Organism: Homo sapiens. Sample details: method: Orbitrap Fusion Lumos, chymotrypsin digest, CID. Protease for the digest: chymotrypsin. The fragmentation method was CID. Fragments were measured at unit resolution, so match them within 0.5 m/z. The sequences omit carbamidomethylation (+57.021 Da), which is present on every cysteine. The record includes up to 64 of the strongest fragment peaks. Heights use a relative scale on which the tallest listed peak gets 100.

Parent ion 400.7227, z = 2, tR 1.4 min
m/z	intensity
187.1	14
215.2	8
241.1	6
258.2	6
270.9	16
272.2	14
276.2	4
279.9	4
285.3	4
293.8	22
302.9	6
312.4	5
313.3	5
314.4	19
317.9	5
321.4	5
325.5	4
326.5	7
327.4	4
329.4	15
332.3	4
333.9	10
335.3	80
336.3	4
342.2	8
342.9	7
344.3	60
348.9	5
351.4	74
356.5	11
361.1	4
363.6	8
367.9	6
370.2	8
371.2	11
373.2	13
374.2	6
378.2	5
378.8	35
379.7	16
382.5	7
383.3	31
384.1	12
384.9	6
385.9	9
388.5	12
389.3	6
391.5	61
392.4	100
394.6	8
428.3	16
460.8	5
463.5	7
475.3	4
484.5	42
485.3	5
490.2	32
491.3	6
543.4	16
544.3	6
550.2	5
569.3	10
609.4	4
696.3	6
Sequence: TRDGRPV
Estimated confidence: 80%
Not ruled out: another sequence or form, 20%
Measured neutral mass: 799.431 Da
Peak identities: {"215.2": "y2", "241.1": "b2-NH3", "258.2": "b2", "272.2": "y5++", "293.8": "b5++", "371.2": "y3", "373.2": "b3", "391.5": "precursor-H2O++", "428.3": "y4", "543.4": "y5", "544.3": "y5 13C", "569.3": "b5-NH3"}